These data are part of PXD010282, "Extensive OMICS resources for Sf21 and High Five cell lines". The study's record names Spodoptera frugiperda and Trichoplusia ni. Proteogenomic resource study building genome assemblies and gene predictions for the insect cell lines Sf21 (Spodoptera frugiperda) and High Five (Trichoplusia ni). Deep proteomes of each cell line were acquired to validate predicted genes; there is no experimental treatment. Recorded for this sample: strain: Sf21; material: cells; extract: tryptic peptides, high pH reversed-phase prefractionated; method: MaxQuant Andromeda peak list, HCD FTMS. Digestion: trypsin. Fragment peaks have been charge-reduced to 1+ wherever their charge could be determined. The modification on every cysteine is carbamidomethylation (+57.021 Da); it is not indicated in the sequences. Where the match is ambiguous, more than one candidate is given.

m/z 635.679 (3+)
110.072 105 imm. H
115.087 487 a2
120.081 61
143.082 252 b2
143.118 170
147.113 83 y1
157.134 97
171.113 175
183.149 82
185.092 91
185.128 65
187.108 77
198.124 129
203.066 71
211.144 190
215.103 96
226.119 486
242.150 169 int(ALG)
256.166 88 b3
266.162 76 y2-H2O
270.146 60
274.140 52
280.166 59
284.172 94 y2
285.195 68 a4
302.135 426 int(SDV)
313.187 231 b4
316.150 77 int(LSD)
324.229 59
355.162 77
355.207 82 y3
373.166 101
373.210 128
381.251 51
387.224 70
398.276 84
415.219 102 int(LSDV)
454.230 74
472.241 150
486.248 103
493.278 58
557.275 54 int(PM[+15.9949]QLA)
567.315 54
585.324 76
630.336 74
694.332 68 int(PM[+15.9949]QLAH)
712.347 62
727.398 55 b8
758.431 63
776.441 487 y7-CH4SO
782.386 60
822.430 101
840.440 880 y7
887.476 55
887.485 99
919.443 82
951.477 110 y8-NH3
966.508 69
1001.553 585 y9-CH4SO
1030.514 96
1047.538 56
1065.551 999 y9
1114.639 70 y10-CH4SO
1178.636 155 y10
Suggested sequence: AALGLSDVLPQPM[+15.9949]QLAHK
Estimated confidence: 99%
Modifications: oxidation on M13
Formula: C84H141N23O25S
Matched intensity: 60%
Bond coverage: 9 of 17
From protein: Interferon-related developmental regulator 1 isoform X1 (LOC118280524, A0A2H1V9B4)
Species: Spodoptera frugiperda
Order not fixed by the main ion series: L5-V8, P10-Q11, P12-L15